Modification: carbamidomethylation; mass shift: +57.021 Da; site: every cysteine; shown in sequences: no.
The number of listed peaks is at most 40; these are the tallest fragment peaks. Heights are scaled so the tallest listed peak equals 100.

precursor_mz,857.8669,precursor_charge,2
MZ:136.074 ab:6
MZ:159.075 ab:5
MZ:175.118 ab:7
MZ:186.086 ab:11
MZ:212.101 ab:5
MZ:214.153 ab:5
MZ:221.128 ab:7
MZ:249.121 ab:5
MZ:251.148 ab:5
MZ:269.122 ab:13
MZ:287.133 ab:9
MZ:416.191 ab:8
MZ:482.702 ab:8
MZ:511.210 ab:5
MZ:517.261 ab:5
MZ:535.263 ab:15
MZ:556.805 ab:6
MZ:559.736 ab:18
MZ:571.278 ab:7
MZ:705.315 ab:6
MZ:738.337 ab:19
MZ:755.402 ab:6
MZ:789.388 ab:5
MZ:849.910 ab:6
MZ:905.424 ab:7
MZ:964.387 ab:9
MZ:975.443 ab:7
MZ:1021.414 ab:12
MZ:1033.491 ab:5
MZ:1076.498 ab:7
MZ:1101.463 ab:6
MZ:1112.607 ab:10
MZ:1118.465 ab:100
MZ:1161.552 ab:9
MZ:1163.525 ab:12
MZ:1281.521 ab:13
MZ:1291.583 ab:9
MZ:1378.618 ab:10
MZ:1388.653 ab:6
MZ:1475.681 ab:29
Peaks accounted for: y1 at 175.118, y4 at 535.263, y8 at 964.387, y8^2+ at 482.702, y9 at 1021.414, y9^2+ at 511.210, y10 at 1118.465, y10^2+ at 559.736, y11 at 1281.521, b2 at 186.086, b3 at 287.133, b3-H2O at 269.122, b4-H2O at 416.191, int(GPG) at 212.101, int(TF-CO) at 221.128, int(TF) at 249.121, immonium Y at 136.074
Match: GQTFYPGPGCDSLCR - 99%
Calculated monoisotopic mass: 1713.7239 Da; Mass error: -2.7 ppm; Explained intensity: 57%; Bond coverage: 8 of 14; Observed mass: 1713.719 Da

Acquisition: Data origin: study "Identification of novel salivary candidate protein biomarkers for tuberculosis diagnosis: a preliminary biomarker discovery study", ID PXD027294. The sample was sourced from Homo sapiens. Experimental condition: material: saliva. Digestion: trypsin. Precursors were fragmented using HCD; instrument: Q Exactive.